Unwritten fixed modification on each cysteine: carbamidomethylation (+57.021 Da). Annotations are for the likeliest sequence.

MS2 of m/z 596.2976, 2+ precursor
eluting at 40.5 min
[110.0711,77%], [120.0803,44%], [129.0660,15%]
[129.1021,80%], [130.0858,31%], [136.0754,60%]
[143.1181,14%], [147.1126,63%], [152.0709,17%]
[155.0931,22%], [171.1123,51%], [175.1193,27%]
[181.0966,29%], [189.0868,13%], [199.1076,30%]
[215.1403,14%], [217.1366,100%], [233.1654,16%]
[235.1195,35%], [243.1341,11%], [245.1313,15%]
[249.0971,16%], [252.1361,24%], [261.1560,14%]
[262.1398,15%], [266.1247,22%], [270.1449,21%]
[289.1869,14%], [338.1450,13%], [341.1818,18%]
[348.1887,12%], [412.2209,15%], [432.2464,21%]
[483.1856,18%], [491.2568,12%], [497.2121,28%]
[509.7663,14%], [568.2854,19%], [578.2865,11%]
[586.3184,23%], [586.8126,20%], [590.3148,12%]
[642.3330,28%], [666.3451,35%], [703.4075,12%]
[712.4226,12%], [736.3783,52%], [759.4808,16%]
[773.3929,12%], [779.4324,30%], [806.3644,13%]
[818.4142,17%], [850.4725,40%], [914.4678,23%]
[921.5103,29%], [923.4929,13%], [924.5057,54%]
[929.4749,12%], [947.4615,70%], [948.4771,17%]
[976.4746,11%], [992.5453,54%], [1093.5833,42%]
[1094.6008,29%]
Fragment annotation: y1 +K at 147.1126; y2 +N at 261.1560; y3 +S at 348.1887; y5 +EL at 590.3148; y6 +L at 703.4075; y7 +D at 818.4142; y8 +E at 947.4615; b2 +MI at 245.1313; y1-H2O at 129.1021; y1-NH3 at 130.0858; a2 at 217.1366
Assignment: MIEDLELSNK, 0.99
Elemental formula: C50H86N12O19S
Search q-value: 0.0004
Order taken from the database: M1-I2, E6-L7

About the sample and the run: Species in the dataset: Homo sapiens and Mus musculus. Sample conditions: strain: C57BL/6; material: cerebellum; genotype: Sacs knockout; extract: whole tissue lysate (8 M urea); method: Orbitrap Exploris 480. The digesting enzyme was trypsin. MS/MS fragmentation: HCD.